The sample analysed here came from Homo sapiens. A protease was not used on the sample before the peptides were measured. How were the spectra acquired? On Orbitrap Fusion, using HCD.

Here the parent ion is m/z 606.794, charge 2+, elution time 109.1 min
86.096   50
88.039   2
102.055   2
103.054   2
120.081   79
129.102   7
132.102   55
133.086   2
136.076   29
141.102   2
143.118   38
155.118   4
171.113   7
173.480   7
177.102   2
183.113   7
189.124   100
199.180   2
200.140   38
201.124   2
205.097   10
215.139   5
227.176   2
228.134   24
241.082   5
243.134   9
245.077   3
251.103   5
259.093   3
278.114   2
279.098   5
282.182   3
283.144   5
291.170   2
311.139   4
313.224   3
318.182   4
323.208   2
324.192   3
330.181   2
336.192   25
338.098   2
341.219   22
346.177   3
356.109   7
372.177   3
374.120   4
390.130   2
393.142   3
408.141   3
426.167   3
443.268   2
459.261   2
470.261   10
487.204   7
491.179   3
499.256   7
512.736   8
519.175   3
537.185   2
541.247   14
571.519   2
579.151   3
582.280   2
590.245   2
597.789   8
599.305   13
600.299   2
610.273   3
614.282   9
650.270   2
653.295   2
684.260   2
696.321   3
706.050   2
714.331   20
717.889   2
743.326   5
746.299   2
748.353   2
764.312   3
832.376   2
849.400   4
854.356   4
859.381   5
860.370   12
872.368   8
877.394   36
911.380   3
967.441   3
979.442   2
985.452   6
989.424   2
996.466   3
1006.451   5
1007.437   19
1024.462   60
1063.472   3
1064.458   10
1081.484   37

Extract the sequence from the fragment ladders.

From precursor m/z 606.794 and charge 2+, the neutral mass comes to 1211.573 Da.

y series read C-terminus first; origin at water plus a proton (19.018):
y1 132.102: +113.084 = L/I
y2 189.124: +57.022 = G
y3 336.192: +147.068 = F
y4 499.256: +163.064 = Y
y5 614.282: +115.026 = D
y6 743.326: +129.044 = E
y7 872.368: +129.042 = E
y8 985.452: +113.084 = L/I
From the last y ion up to MH+: 227.13 = a gap that could be A + R, or L/I + N, or Q + V

Here is the b series, read from the N-terminus and starting from a proton (1.007):
b2 228.134: +227.127 = a gap that could be A + R, or L/I + N, or Q + V
b3 341.219: +113.085 = L/I
b4 470.261: +129.042 = E
b5 599.305: +129.044 = E
b6 714.331: +115.026 = D
b7 877.394: +163.063 = Y
b8 1024.462: +147.068 = F
b9 1081.484: +57.022 = G
Delta mass, final b ion to full peptide (MH+ minus water): 113.09 = L/I

So far the sequence reads <227.127>LEEDYFGL, with masses in place of the unread parts. L is written for L/I.

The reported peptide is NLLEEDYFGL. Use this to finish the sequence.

227.127 = NL (calculated 227.127)
The peptide's calculated mass is 1211.571 Da.

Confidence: very strong
Fragment ions:
ion	m/z
y2	189.124
imm(F)	120.081
b8	1024.462
y1	132.102
imm(L/I)	86.096
a2	200.140
b9	1081.484
b7	877.394
imm(Y)	136.076
y3	336.192
b2	228.134
b3	341.219
b6	714.331
b8-NH3	1007.437
b5	599.305
b7-NH3	860.370
b4	470.261
b9-NH3	1064.458
int FG	205.097
int LE	243.134
y5	614.282
prec-H2O²⁺	597.789
y7	872.368
y4	499.256
int LEED	487.204
y2-H2O	171.113
int EED-H2O	356.109
y8	985.452
int LE-CO	215.139
b8-H2O	1006.451
int EE-H2O	241.082
int DY-CO	251.103
int DY	279.098
int YF-CO	283.144
b7-H2O	859.381
y6	743.326
int YF	311.139
int EED	374.120
a7	849.400
y7-H2O	854.356
y3-H2O	318.182
a8	996.466
y8-H2O	967.441
int ED	245.077
int EDY	408.141
b9-H2O	1063.472
int DYF	426.167
a3	313.224
b3-NH3	324.192
b6-H2O	696.321
int LEE	372.177
int EE	259.093
int FG-CO	177.102
b3-H2O	323.208
int EDY-H2O	390.130
b5-NH3	582.280
int EEDY	537.185
int LL	227.176
int LL-CO	199.180
imm(D)	88.039
imm(E)	102.055